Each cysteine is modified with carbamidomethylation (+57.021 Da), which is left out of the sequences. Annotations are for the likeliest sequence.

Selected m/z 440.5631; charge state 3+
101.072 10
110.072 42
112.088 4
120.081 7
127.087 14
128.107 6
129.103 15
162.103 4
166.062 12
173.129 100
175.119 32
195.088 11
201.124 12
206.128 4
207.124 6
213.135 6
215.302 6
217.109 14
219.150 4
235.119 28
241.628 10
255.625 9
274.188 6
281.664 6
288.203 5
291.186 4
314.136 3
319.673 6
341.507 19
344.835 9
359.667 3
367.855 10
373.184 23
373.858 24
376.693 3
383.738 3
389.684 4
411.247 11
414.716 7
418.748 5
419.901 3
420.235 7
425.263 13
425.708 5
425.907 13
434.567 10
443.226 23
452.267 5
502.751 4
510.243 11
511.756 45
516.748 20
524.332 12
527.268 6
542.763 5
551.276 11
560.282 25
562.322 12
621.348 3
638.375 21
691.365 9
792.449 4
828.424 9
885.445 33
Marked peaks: 110.072 imm(H); 112.088 imm(R-NH3); 173.129 a2; 175.119 y1; 195.088 int HG; 201.124 b2; 207.124 int PH-CO; 213.135 y3^2+; 235.119 int PH; 281.664 y4^2+; 288.203 y2; 341.507 y8^3+; 373.858 y9^3+; 414.716 y6^2+; 425.263 y3; 443.226 y7^2+; 502.751 y8-H2O^2+; 511.756 y8^2+; 551.276 y9-H2O^2+; 560.282 y9^2+; 562.322 y4; 691.365 y5; 828.424 y6; 885.445 y7
Rank 1: TVPHGHEHHLR, probability 0.99
Chemical formula: C57H86N22O15
Calculated monoisotopic mass: 1318.6643 Da
Explained intensity: 59%
Backbone bonds with an ion: 9 of 10
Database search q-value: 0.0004
Source protein: ornithine cyclodeaminase (NITINOP_1206, A0A0S4KQA3)
Residues: 268-278
Order taken from the database: T1-V2

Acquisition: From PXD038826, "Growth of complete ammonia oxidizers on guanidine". Sampled organism(s): Candidatus Nitrospira inopinata. Cells lysed in urea/thiourea, reduced with DTT, alkylated with iodoacetamide, trypsin digested, desalted on C18 ZipTips; nanoLC-MS on Q Exactive HF, Orbitrap MS 350-1550 m/z at 120,000 resolution. Protease: trypsin. Mass spectrometer: Q Exactive HF. Fragmentation method: HCD.